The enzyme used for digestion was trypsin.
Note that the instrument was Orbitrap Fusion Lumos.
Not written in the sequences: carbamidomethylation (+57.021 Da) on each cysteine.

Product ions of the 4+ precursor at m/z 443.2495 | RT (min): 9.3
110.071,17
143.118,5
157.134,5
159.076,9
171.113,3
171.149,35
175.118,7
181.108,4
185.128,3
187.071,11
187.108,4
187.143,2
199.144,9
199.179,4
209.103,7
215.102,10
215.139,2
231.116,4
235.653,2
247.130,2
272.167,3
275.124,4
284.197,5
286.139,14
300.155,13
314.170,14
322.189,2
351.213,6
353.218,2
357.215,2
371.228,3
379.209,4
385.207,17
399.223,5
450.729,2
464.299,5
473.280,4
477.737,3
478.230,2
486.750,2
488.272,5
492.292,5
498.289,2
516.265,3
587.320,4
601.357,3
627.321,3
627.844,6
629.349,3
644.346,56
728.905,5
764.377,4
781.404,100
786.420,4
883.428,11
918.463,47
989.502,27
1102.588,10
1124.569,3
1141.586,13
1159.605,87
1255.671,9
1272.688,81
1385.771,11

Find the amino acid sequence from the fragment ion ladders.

For the precursor at m/z 443.2495 in charge state 4+, the neutral mass is 1768.969 Da.

Here is the y series, read from the C-terminus and starting from water plus a proton (19.018):
y1 175.118: +156.100 = R
y ion 473.280: +298.162 = a gap of unknown composition
y ion 587.320: +114.040 = N
y ion 644.346: +57.026 = G
y ion 781.404: +137.058 = H
y ion 918.463: +137.059 = H
y ion 989.502: +71.039 = A
y ion 1102.588: +113.086 = L/I
y ion 1159.605: +57.017 = G
y ion 1272.688: +113.083 = L/I
y ion 1385.771: +113.083 = L/I
Gap between the last y ion and the whole peptide (MH+): 384.21 = a gap of unknown composition

Take a proton (1.007) as the start and read the b series from the N-terminus:
b2 199.144: +198.137 = tentatively V + V
b3 314.170: +115.026 = D
b4 385.207: +71.037 = A
b5 498.289: +113.082 = L/I

So far the sequence reads [198.137]DALLGLAHHGN[298.162]R, with masses in place of the unread parts. L = Leu or Ile.

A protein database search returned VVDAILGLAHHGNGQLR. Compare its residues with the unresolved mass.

VV accounts for the 198.137 gap (calc. 198.137).
GQL accounts for the 298.162 gap (calc. 298.164).
Whole peptide: calculated 1768.970 Da, measured 1768.969.

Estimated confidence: confident, 99%
Peak labels: 110.071 [immonium H], 143.118 [LG-CO internal], 157.134 [AI-CO internal], 159.076 [DA-CO internal], 171.113 [LG internal], 171.149 [a2], 175.118 [y1], 181.108 [AH-CO internal], 185.128 [AI internal], 187.071 [DA internal], 187.108 [VD-CO internal], 199.144 [b2], 209.103 [AH internal], 215.102 [VD internal], 247.130 [HH-CO internal], 275.124 [HH internal], 284.197 [ILG internal], 286.139 [VDA internal], 300.155 [DAI internal], 314.170 [b3], 322.189 [LAH internal], 357.215 [a4], 379.209 [GLAH internal], 385.207 [b4], 399.223 [VDAI internal], 473.280 [y4], 498.289 [b5], 587.320 [y5], 627.321 [y6-NH3], 644.346 [y6], 728.905 [y14++], 764.377 [y7-NH3], 781.404 [y7], 786.420 [y15++], 918.463 [y8], 989.502 [y9], 1102.588 [y10], 1159.605 [y11], 1255.671 [y12-NH3], 1272.688 [y12], 1385.771 [y13]